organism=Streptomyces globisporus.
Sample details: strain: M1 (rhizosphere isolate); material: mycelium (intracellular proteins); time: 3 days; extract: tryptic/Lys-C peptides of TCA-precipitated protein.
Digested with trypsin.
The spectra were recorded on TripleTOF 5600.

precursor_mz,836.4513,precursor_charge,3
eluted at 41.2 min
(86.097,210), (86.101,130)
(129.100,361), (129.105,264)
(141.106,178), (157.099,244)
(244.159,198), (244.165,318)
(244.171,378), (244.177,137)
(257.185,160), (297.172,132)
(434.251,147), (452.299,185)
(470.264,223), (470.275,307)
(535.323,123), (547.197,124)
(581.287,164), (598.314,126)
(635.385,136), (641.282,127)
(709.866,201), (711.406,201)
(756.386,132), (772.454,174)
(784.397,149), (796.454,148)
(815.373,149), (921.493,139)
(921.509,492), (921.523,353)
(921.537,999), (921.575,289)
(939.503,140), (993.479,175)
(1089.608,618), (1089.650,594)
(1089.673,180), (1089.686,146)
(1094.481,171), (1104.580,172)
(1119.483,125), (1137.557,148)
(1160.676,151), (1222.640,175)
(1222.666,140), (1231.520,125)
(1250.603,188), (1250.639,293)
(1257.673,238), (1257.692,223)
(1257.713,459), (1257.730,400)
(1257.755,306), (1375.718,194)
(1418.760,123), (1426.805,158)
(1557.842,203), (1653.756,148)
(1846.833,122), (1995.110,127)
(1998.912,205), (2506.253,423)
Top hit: [+43.0058]-LTGDWQAHKGLPAPAPLLQPEPK
Posterior probability: 0.60
Not ruled out: another sequence or form (0.40)
Measured neutral mass: 2506.332 Da
Interpreted peaks: imm(L/I) (86.097), a(1) (129.100), b(1) (157.099), y(2) (244.165), y(4) (470.264), y(5)-NH3 (581.287), y(5) (598.314), b(13)++ (709.866), y(6) (711.406), b(7) (815.373), y(8) (921.537), y(10) (1089.650), b(10) (1137.557), y(11) (1160.676), a(11) (1222.640), b(11) (1250.639), y(12) (1257.713)